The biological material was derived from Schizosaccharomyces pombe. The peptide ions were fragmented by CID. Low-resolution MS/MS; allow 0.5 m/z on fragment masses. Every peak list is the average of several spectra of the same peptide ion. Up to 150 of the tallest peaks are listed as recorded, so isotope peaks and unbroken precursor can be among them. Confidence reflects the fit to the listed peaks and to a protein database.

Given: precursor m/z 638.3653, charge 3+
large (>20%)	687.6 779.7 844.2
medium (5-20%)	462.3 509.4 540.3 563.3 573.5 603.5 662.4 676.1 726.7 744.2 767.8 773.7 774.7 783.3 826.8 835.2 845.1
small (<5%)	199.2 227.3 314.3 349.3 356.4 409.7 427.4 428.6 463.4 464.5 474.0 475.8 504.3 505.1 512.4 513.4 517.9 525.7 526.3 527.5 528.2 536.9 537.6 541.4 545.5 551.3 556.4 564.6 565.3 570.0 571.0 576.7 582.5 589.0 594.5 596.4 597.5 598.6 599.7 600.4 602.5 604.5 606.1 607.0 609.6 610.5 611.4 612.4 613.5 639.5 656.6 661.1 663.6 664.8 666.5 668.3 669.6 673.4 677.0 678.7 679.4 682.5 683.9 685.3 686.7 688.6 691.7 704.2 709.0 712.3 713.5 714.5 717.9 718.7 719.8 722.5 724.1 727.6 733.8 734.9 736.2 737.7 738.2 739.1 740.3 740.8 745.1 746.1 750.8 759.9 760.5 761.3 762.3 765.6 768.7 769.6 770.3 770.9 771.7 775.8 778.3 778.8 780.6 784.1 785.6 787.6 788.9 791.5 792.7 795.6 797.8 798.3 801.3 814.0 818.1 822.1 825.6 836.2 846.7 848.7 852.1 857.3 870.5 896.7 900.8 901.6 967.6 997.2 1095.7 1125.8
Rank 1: IIEALVEQAQRVTLSSR (prob. 0.99)
Elemental formula: C82H145N25O27; Bond coverage: 7 of 16; Protein: Ornithine aminotransferase car2 (car2, Q9P7L5); Stretches of unproven order: V6-R11, L14-R17
Marked peaks: 199.2 = a2; 462.3 = y4; 463.4 = y4 isotope; 540.3 = b5; 541.4 = b5 isotope; 563.3 = y5; 662.4 = y6; 663.6 = y6 isotope; 687.6 = y12++; 726.7 = b13++; 744.2 = y13++; 779.7 = y14++; 835.2 = y15-H2O++; 844.2 = y15++